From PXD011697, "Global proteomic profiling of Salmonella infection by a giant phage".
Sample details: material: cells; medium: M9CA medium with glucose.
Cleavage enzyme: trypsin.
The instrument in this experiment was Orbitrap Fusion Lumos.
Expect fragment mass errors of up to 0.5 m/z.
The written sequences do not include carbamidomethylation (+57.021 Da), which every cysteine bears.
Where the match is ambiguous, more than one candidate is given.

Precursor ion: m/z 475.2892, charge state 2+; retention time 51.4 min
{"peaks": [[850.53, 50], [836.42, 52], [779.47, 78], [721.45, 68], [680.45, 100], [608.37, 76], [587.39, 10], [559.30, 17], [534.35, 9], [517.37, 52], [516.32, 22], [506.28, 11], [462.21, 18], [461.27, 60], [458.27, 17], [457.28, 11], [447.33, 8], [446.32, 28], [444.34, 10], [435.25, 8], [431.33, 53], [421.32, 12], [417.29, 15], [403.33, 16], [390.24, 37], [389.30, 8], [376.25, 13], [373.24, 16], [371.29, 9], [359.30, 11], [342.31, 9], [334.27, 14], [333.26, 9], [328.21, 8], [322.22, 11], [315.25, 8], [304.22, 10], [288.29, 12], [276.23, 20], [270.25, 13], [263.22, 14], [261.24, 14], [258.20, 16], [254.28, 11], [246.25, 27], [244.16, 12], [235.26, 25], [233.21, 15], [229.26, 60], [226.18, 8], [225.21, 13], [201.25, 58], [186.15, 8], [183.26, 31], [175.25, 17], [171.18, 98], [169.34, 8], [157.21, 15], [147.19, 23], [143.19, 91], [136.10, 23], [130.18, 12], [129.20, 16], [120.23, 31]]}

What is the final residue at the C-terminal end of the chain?
K (lysine).

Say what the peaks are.
147.19 y(1) +K | 246.25 y(2) +V | 359.30 y(3) +I | 446.32 y(4) +S | 517.37 y(5) +A | 680.45 y(6) +Y | 779.47 y(7) +V | 390.24 y(7)++ | 850.53 y(8) +A | 171.18 b(2) +VA | 270.25 b(3) +V | 129.20 y(1)-H2O | 342.31 y(3)-NH3 | 143.19 a(2) | 136.10 imm. Y | 447.33 y(4) 13C

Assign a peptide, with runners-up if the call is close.
1) VAVYASIVK	very high, 99%

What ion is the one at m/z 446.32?
m/z 446.32 represents y(4), namely the last 4 residues (SIVK), charge 1+.

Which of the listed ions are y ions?
y1, y2, y3, y4, y5, y6, y7 and y8.

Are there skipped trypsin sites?
Missed cleavages: none.

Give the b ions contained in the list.
b2 and b3.